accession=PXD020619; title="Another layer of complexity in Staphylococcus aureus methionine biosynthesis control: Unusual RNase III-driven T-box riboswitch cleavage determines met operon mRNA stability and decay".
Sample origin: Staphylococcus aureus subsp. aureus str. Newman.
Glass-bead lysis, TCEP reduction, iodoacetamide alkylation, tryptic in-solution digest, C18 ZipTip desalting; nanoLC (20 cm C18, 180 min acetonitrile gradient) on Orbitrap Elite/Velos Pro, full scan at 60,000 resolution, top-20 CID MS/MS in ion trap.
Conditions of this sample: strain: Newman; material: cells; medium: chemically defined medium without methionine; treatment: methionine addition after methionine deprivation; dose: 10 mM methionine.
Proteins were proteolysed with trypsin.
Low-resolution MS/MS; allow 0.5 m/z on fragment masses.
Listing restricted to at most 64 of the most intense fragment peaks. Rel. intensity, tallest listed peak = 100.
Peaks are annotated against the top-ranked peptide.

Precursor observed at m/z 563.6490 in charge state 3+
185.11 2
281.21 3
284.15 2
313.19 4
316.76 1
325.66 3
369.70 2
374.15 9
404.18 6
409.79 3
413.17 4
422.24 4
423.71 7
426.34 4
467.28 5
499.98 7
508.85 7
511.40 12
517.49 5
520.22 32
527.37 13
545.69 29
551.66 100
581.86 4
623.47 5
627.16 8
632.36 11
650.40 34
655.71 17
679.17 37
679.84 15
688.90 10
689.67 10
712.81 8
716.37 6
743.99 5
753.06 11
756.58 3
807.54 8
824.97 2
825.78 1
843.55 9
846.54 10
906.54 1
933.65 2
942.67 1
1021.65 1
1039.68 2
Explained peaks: 185.11 y1, 313.19 y2, 325.66 b7^2, 374.15 b8^2, 422.24 y7^2, 423.71 b9^2, 426.34 y3, 467.28 b10^2, 508.85 b11-18^2, 511.40 y9-18^2, 520.22 y9^2, 527.37 y4, 581.86 b12^2, 623.47 b13-18^2, 632.36 b13^2 or b7-18, 650.40 b7, 679.84 b14-18^2, 688.90 b14^2, 743.99 b15-18^2, 753.06 b15^2, 756.58 y6, 843.55 y7, 846.54 b9, 933.65 b10, 942.67 y8, 1039.68 y9
First choice: HLGIGTAPVSTQTLQR(+10), 99%
PTMs: a heavy SILAC label on R16 | Calculated monoisotopic mass: 1687.9245 Da | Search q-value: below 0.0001 | From protein: Adenylosuccinate lyase (purB, Q99SX9) | Position in protein: 201-216 | Species: Staphylococcus aureus | Measured neutral mass: 1687.925 Da | Residues the ladder does not order: H1-A7, T11-Q12